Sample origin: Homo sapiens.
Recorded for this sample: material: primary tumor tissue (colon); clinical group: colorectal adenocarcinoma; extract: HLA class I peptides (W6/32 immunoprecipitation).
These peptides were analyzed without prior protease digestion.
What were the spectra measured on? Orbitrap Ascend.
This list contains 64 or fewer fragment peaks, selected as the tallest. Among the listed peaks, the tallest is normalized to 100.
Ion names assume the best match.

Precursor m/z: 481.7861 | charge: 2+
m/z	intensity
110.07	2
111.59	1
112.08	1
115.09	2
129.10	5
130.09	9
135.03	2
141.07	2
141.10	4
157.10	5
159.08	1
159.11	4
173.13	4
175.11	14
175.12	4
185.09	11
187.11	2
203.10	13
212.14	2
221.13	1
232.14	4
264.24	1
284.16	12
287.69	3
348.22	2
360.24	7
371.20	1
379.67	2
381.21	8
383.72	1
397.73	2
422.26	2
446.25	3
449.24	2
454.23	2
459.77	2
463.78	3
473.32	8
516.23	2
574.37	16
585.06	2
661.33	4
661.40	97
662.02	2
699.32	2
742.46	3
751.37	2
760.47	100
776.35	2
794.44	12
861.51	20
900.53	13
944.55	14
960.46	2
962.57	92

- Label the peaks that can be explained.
  y7: 760.47
y6: 661.40
p: 962.57
y8: 861.51
y5: 574.37
a2: 175.11
b2: 203.10
b3-H2O: 284.16
b2-H2O: 185.09
y4: 473.32
y3: 360.24
y2: 232.14
y1: 175.12
VS-CO internal: 159.11
y7-H2O: 742.46
y5++: 287.69
y8-H2O++: 422.26
VS internal: 187.11
b4-H2O: 371.20

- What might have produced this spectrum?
    TTVSTIKGR: 0.99

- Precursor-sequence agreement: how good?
  Compared with the calculated m/z (481.7851), the error amounts to +2.1 ppm.

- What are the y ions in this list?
  y1, y2, y3, y4, y5, y6, y7 and y8.

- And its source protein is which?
  Regulation of nuclear pre-mRNA domain-containing protein 2 (RPRD2, Q5VT52), residues 568 to 576.